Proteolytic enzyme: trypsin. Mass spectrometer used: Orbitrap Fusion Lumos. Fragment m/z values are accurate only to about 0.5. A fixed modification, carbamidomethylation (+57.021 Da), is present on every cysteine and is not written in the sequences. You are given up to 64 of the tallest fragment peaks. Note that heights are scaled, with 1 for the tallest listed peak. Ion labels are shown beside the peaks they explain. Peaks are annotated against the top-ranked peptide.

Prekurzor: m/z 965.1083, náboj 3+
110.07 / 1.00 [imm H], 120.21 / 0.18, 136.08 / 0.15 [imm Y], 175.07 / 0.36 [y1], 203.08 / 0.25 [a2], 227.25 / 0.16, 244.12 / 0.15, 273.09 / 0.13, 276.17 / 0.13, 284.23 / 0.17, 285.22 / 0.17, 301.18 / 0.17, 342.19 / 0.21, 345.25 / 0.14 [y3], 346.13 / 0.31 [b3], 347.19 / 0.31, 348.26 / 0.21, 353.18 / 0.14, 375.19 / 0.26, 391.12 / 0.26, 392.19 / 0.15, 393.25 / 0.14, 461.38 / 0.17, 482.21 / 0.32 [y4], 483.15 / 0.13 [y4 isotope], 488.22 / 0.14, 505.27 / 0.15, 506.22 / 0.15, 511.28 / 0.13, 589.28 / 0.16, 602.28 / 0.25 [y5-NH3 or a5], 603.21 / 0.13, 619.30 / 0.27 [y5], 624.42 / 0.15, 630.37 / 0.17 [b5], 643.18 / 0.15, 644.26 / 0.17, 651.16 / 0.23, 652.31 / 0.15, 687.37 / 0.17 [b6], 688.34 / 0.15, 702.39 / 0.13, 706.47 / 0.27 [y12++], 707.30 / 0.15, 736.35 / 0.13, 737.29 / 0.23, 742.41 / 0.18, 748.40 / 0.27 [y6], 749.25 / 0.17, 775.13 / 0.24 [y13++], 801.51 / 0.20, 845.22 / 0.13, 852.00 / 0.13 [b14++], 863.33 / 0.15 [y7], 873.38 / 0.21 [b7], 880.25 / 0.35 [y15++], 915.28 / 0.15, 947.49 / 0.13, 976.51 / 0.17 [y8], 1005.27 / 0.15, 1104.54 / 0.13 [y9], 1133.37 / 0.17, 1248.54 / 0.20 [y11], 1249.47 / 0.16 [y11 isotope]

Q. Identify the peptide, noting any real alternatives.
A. MVDFHGWMMPLHYGSQLDEHHAVR - 99%

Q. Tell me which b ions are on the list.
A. b3, b5, b6, b7 and b14.

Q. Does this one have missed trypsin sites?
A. No site was missed.

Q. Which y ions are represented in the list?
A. y1, y3, y4, y5, y6, y7, y8, y9, y11, y12, y13 and y15.